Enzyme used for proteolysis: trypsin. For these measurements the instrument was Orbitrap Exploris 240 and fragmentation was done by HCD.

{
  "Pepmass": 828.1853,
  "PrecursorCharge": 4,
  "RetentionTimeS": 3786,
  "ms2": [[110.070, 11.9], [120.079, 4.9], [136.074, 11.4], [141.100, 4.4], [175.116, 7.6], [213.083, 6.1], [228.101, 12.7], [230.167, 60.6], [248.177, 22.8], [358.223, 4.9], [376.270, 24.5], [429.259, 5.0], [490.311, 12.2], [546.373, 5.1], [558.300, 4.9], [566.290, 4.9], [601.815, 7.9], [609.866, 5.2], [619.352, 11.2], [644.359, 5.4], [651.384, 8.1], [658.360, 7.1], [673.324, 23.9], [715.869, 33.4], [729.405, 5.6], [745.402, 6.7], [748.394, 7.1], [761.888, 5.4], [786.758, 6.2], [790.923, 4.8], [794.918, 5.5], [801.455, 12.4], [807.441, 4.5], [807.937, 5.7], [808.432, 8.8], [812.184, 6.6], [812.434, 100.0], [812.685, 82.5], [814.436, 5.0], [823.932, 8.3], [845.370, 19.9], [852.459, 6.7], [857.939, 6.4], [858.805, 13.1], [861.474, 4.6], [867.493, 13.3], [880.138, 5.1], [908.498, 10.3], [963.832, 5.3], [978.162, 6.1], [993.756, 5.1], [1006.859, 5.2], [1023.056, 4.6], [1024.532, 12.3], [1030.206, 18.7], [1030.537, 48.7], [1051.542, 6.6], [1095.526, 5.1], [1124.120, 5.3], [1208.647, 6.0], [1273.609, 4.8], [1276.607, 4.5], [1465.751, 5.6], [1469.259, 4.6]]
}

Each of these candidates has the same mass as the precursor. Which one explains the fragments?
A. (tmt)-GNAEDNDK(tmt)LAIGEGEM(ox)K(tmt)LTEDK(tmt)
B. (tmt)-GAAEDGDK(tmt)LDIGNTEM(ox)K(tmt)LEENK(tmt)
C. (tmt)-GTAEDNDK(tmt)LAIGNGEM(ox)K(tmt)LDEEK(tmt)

B, sequence (tmt)-GAAEDGDK(tmt)LDIGNTEM(ox)K(tmt)LEENK(tmt). b and y ions matched: 1 for A, 15 for B and 2 for C.

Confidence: 0.99
Peak assignments: y1 at 376.270, y2 at 490.311, y3 at 619.352, y4 at 748.394, y5 at 861.474, y6^2 at 609.866, b2 at 358.223, b3 at 429.259, b4 at 558.300, b5 at 673.324, b7 at 845.370, b8^2 at 601.815, b9^2 at 658.360, b10^2 at 715.869, b13^2 at 857.939, precursor-64^4 at 812.184, precursor-17^4 at 823.932, intact tag at 230.167